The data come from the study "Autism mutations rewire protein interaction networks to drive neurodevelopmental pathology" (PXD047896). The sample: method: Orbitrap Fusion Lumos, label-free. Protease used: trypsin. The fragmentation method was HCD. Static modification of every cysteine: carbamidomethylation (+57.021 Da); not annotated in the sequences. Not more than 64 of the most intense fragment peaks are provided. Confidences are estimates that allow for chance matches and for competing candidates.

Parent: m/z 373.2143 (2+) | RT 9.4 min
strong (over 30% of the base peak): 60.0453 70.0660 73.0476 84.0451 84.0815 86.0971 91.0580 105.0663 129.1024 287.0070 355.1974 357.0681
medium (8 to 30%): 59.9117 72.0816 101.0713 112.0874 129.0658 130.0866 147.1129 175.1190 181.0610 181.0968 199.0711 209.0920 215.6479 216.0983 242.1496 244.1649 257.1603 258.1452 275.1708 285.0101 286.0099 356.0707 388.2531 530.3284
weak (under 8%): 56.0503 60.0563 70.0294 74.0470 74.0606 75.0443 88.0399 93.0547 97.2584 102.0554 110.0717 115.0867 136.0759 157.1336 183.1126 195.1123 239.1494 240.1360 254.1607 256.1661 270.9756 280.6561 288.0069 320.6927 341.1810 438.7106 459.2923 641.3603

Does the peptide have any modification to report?
Nope.

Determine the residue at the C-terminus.
Lysine (K)

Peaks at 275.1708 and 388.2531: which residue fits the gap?
Gap: 113.0823 | Match: leucine or isoleucine (L/I) | Residue mass: 113.0841

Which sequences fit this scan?
#1 SQAALQK | almost certain

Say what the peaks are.
60.0453 a1, 84.0451 imm Q-NH3, 84.0815 imm K-NH3, 86.0971 imm L/I, 101.0713 imm Q, 129.1024 y1-H2O, 130.0866 y1-NH3, 147.1129 y1, 199.0711 b2-NH3, 216.0983 b2, 256.1661 AAL internal, 257.1603 y2-H2O, 258.1452 y2-NH3, 275.1708 y2, 388.2531 y3, 459.2923 y4, 530.3284 y5, 641.3603 y6-NH3

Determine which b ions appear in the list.
b2.

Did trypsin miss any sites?
The peptide contains none.

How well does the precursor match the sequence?
Theoretical m/z 373.2138; mass error +1.4 ppm.